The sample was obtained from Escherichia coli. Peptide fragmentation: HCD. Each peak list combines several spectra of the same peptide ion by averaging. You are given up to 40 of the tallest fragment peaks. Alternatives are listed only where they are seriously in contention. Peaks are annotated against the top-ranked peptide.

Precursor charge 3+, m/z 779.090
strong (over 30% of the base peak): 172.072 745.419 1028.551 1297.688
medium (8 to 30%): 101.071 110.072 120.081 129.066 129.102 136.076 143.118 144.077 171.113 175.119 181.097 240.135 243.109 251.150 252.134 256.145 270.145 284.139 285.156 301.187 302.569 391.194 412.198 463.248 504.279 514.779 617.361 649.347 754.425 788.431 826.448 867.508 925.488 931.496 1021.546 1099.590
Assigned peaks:
1028.551  y8
1297.688  y11
172.072  b1
745.419  y6
514.779  y8^2+
617.361  y5
110.072  immonium H
931.496  y7
120.081  immonium F
1099.590  y9
252.134  int. PTA-18
504.279  y4
285.156  b2
463.248  b7^2+
175.119  y1
144.077  a1
284.139  int. PW
101.071  immonium Q
649.347  y11^2+
251.150  int. LH
925.488  b7
412.198  int. PWQ
1021.546  b8-17
788.431  b6
391.194  y3
270.145  int. PTA
256.145  int. PW-28
Leading candidate: [+43.0058]-QLFDKLHLPTAPWQLLSER
Confidence in the match: confident, 99%
Close rivals: n/a
Mods: carbamylation on the N-terminus; Elemental formula: C108H167N29O29; Calculated monoisotopic mass: 2334.2485 Da; Stretches of unproven order: F3-L6, P9-T10, S17-E18